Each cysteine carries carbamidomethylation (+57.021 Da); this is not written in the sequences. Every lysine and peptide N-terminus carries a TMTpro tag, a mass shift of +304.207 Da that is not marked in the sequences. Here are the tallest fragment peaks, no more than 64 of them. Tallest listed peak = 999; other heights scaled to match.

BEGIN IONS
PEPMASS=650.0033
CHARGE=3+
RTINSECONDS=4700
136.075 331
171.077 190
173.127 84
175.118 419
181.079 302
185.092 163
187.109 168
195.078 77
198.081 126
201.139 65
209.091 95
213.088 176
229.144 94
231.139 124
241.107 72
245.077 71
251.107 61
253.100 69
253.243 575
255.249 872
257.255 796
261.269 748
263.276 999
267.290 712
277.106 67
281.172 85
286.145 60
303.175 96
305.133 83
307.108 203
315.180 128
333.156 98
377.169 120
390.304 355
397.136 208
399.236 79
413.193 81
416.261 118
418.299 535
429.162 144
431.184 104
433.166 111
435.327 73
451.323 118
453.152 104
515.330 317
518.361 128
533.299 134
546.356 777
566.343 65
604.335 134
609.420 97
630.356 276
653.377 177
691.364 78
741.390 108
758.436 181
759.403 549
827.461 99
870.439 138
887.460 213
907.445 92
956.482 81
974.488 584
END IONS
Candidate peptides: {"IQPDSESQEDVIQR": "confident"}
Matched intensity: 35%
Bond coverage: 11 of 13
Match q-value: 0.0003
Stretches of unproven order: P3-D4, S5-E6
Annotation:
y1 175.118
y2 303.175
a1 390.304
y3-NH3 399.236
y3 416.261
b1 418.299
int PDSE 429.162
y4 515.330
a2 518.361
b2 546.356
y5 630.356
y6-H2O 741.390
b4 758.436
y6 759.403
b5-H2O 827.461
y7-NH3 870.439
y7 887.460
y8 974.488
Probable second peptide in the scan: NNASTDYDLSDK, 3+, precursor 651.00. Ions: y1 451.323, b2 533.299, y2 566.343, b3 604.335, y3 653.377, b4 691.364, b6 907.445

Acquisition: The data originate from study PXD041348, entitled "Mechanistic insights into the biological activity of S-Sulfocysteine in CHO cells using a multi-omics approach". This one is from Cricetulus griseus. Recorded for this sample: run type: fraction series; strain: CHO-K1 GS; material: cells; extract: tryptic peptides, high pH reversed-phase fraction; fraction: fraction 1. Enzyme: trypsin. The mass spectrometer used for acquisition was timsTOF Pro.